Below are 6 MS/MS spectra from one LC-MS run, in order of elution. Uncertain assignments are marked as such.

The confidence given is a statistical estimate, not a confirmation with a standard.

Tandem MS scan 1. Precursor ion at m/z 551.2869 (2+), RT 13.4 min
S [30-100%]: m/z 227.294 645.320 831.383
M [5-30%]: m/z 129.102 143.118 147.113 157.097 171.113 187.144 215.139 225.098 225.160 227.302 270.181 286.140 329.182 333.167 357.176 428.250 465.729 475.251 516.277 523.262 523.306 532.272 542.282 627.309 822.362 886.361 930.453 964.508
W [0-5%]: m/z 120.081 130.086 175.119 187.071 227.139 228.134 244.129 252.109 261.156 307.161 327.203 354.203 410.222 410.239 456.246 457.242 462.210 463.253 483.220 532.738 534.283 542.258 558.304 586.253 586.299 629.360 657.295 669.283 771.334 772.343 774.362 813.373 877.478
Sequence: HSTFIPGTNK - 90%
Modified residues: none
Monoisotopic mass: 1100.5615 Da
Precursor mass error: -2.0 ppm
Explained intensity: 14%
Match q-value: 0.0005
Matched peaks:
147.113  y1
261.156  y2
516.277  y5
629.360  y6
877.478  y8
964.508  y9
225.098  b2
586.299  b5
129.102  y1-H2O
130.086  y1-NH3
244.129  y2-NH3
558.304  a5
542.282  p-H2O 2+
120.081  F immonium

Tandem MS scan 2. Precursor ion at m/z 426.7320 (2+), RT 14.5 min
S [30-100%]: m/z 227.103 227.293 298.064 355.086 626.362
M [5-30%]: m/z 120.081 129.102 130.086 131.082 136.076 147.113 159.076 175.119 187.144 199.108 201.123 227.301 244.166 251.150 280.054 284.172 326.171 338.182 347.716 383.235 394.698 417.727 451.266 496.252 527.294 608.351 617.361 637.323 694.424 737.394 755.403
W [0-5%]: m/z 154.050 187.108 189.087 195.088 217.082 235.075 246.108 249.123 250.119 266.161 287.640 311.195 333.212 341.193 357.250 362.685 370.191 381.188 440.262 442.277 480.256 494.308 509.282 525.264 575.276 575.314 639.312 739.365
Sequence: KDLFSSR - 85% / anything else - 15%
Modified residues: none
Monoisotopic mass: 851.4501 Da
Precursor mass error: -0.8 ppm
Explained intensity: 11%
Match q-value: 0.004
Matched peaks:
175.119  y1
496.252  y4
362.685  y6 2+
227.103  b2-NH3
417.727  p-H2O 2+
120.081  F immonium

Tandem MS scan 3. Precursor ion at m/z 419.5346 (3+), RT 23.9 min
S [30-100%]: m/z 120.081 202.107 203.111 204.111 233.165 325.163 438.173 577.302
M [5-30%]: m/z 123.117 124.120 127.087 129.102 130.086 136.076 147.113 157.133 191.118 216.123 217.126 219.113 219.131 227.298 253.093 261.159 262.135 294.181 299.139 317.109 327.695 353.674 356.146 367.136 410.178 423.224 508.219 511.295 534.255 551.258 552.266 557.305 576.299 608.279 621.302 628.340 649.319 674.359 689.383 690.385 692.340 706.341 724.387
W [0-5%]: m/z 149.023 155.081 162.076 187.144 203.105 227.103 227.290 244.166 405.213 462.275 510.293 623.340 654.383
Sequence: DHGGALGPEEFK - 99%
Modified residues: none
Monoisotopic mass: 1255.5833 Da
Precursor mass error: -1.1 ppm
Explained intensity: 45%
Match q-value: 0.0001
Matched peaks:
147.113  y1
294.181  y2
423.224  y3
552.266  y4
649.319  y5
325.163  y5 2+
706.341  y6
353.674  y6 2+
253.093  b2
367.136  b4
438.173  b5
551.258  b6
608.279  b7
129.102  y1-H2O
130.086  y1-NH3
405.213  y3-H2O
203.111  y3-H2O 2+
534.255  y4-H2O
410.178  a5
127.087  GP-CO internal
155.081  GP internal
227.103  PE internal
356.146  PEE internal
120.081  F immonium

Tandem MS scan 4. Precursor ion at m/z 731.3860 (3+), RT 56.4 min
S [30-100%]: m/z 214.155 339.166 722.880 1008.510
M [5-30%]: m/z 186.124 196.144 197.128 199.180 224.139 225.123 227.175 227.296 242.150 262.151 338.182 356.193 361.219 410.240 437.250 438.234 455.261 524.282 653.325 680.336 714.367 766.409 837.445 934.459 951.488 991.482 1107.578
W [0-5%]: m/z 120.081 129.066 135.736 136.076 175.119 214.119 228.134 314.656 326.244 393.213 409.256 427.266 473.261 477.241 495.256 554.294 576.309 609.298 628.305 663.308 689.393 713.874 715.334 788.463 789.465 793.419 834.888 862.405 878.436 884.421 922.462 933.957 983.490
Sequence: LLVVVTDGESHDGEELPAALK - 60% / anything else - 40%
Matched peaks:
834.888  y16 2+
884.421  y17 2+
933.957  y18 2+
983.490  y19 2+
227.175  b2
326.244  b3
922.462  b18-H2O 2+
199.180  a2
934.459  y18 2+ M+1
Probably co-isolated: QINVGNALEYVSR (2+), giving y1 175.119, b2 242.150, y2 262.151, b3 356.193, y3 361.219, b4 455.261, y4 524.282, y5 653.325, y6 766.409, y7 837.445, y8 951.488, y9 1008.510, y10 1107.578

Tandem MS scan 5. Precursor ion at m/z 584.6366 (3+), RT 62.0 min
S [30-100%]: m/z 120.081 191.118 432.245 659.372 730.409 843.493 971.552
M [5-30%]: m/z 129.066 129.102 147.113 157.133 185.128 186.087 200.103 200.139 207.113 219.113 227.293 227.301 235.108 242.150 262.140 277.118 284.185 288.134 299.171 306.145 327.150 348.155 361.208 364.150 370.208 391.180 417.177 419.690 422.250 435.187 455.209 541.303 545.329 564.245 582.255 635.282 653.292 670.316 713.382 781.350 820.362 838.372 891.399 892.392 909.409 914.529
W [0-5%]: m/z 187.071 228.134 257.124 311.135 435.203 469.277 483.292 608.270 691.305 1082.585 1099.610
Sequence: FASFEAQGALANIAVDK - 99%
Modified residues: none
Monoisotopic mass: 1750.8890 Da
Precursor mass error: -0.6 ppm
Explained intensity: 87%
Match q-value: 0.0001
Matched peaks:
147.113  y1
262.140  y2
361.208  y3
432.245  y4
545.329  y5
659.372  y6
730.409  y7
843.493  y8
422.250  y8 2+
914.529  y9
971.552  y10
1099.610  y11
219.113  b2
306.145  b3
582.255  b5
653.292  b6
781.350  b7
838.372  b8
909.409  b9
129.102  y1-H2O
713.382  y7-NH3
1082.585  y11-NH3
541.303  y11-H2O 2+
288.134  b3-H2O
435.203  b4-H2O
564.245  b5-H2O
635.282  b6-H2O
820.362  b8-H2O
891.399  b9-H2O
892.392  b9-NH3
191.118  a2
129.066  GA internal
157.133  AL-CO internal
185.128  AL internal
186.087  QG internal
200.103  AQ internal
200.139  NI-CO internal
207.113  SF-CO internal
228.134  NI internal
235.108  SF internal
242.150  GAL internal
257.124  AQG internal
277.118  FE internal
299.171  LAN internal
348.155  FEA internal
364.150  SFE internal
370.208  QGAL internal
435.187  ASFE internal
120.081  F immonium

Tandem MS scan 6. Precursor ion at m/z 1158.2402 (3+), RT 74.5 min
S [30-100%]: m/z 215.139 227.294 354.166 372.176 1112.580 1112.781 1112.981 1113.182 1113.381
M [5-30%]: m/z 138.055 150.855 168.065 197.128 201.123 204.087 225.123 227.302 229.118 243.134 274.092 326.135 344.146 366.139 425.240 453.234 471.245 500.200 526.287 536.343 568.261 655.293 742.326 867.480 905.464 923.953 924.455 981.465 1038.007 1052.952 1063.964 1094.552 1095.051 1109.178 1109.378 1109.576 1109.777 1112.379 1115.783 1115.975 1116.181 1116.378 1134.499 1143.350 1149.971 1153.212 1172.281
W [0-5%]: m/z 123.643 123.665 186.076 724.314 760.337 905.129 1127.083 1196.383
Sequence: EIEVDSSPSVLEILDTAGTEQFASM[Oxidation]RDLYIK - 90%
Modified residues: oxidation on M25
Monoisotopic mass: 3471.6967 Da
Precursor mass error: +0.6 ppm
Explained intensity: 34%
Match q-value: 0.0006
Matched peaks:
536.343  y4
1112.580  y9
923.953  y16 2+
981.465  y17 2+
1038.007  y18 2+
1094.552  y19 2+
243.134  b2
372.176  b3
471.245  b4
760.337  b7
225.123  b2-H2O
354.166  b3-H2O
453.234  b4-H2O
568.261  b5-H2O
655.293  b6-H2O
742.326  b7-H2O
215.139  a2
326.135  EVD-H2O internal
344.146  EVD internal
526.287  PSVLE internal
924.455  y16 2+ M+1
1095.051  y19 2+ M+1

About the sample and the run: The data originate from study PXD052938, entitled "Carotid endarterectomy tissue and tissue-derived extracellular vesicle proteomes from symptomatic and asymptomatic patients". The sample under study is from Homo sapiens. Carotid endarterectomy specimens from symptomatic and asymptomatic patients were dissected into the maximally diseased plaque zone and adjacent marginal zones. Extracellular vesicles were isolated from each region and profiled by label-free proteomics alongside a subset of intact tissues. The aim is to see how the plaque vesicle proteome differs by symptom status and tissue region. Tissue was pulverised and extracted in RIPA buffer. EVs were isolated by collagenase digestion, size exclusion chromatography and density gradient ultracentrifugation. Digestion used the PreOmics iST kit (Lys-C/trypsin). Label-free LC-MS/MS was run on an Orbitrap Exploris 480. The digest was prepared with trypsin. Run on Orbitrap Exploris 480, fragmented with HCD.